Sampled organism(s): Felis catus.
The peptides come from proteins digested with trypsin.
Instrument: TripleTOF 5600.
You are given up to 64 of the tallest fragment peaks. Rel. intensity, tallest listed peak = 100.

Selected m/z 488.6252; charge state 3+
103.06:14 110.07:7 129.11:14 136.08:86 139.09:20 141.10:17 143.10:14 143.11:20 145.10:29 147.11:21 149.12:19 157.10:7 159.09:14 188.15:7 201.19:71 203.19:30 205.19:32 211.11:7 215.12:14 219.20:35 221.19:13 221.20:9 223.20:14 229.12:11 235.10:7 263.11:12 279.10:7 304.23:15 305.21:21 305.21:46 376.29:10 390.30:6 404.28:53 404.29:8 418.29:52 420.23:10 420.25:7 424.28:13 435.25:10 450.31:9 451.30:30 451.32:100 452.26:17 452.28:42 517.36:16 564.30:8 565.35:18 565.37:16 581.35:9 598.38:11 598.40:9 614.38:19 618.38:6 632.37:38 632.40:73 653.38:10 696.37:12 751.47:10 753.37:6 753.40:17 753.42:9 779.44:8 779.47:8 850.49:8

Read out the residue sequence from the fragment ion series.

For the precursor at m/z 488.6252 in charge state 3+, the neutral mass is 1462.854 Da.

b series (read from the N-terminus; start 1.007, a proton):
b1 404.28: +403.27 = V with the terminal +304.21
b2 517.36: +113.08 = L/I
b3 632.40: +115.04 = D
b4 779.47: +147.07 = F
b5 850.49: +71.02 = A
MH+ less water exceeds the last b ion by 595.36, corresponding to possibly K(+304.21) + Y (order not shown)

Sequence with mass gaps: [iTRAQ8plex]-VLDFA<595.36>. Read L as L or I.

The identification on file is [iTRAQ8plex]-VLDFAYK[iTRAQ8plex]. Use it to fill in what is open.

595.36 Da is YK[iTRAQ8plex], whose residues add up to 595.364.
The whole peptide comes to 1462.865 Da, against 1462.854 measured.

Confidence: confident
Peaks accounted for: 136.08 (imm. Y), 305.21 (cleaved tag), 376.29 (a(1)), 404.28 (b(1)), 451.32 (y(1)), 517.36 (b(2)), 614.38 (y(2)), 632.40 (b(3)), 751.47 (a(4)), 779.47 (b(4)), 850.49 (b(5))